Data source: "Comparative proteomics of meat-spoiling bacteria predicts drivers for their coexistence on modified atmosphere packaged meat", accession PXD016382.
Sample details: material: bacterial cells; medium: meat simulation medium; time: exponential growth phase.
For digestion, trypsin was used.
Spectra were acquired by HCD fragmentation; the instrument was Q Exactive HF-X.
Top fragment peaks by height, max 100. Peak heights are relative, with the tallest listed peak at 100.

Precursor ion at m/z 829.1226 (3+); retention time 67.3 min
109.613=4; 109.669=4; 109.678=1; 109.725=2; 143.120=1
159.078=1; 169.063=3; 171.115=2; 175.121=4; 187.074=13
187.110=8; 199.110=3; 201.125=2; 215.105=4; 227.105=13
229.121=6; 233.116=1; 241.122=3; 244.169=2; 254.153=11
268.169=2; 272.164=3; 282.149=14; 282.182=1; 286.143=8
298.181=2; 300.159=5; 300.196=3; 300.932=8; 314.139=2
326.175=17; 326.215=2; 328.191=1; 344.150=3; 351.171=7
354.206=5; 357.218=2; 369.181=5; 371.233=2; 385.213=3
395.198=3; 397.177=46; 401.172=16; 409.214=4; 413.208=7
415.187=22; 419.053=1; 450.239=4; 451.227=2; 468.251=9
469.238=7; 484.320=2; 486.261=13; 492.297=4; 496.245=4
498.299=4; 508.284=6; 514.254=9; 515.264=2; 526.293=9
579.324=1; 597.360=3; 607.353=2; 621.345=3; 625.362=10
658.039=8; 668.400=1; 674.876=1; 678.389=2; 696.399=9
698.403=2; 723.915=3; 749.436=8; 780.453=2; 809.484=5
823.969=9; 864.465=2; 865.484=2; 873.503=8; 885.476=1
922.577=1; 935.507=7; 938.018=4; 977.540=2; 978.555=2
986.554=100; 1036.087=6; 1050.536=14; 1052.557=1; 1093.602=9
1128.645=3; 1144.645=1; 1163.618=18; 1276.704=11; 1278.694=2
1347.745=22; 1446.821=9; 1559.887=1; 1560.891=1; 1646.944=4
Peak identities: [(175.121, "y1 +R"), (492.297, "y4 +GFL"), (621.345, "y5 +E"), (749.436, "y6 +K"), (864.465, "y7 +D"), (935.507, "y8 +A"), (468.251, "y8(2+)"), (1050.536, "y9 +D"), (1163.618, "y10 +L"), (1276.704, "y11 +I"), (1347.745, "y12 +A"), (1446.821, "y13 +V"), (723.915, "y13(2+)"), (1559.887, "y14 +L"), (780.453, "y14(2+)"), (1646.944, "y15 +S"), (823.969, "y15(2+)"), (873.503, "y16(2+) +V"), (938.018, "y17(2+) +E"), (986.554, "y18(2+) +P"), (1036.087, "y19(2+) +V"), (1093.602, "y20(2+) +D"), (187.074, "b2 +EG"), (300.159, "b3 +I"), (415.187, "b4 +D"), (514.254, "b5 +V"), (977.540, "y18-H2O(2+)"), (169.063, "b2-H2O"), (282.149, "b3-H2O"), (397.177, "b4-H2O"), (496.245, "b5-H2O"), (159.078, "a2"), (272.164, "a3"), (486.261, "a5"), (143.120, "int. GI-CO"), (171.115, "int. GI"), (187.110, "int. VS"), (199.110, "int. PE-CO"), (201.125, "int. SL"), (215.105, "int. DV"), (227.105, "int. PE"), (229.121, "int. ID"), (282.182, "int. VSL-H2O"), (286.143, "int. GID"), (300.196, "int. VSL"), (326.175, "int. VPE"), (328.191, "int. IDV"), (371.233, "int. SLVA"), (385.213, "int. GIDV"), (413.208, "int. PEVS"), (526.293, "int. PEVSL"), (625.362, "int. PEVSLV"), (1560.891, "y14 13C")]
Best candidate: EGIDVPEVSLVAILDADKEGFLR (confidence 0.99)
Mods: none; Theoretical neutral mass: 2484.3112 Da; Precursor error: +14.0 ppm; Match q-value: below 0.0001; Observed mass: 2484.346 Da; Stretches of unproven order: E1-G2, G20-L22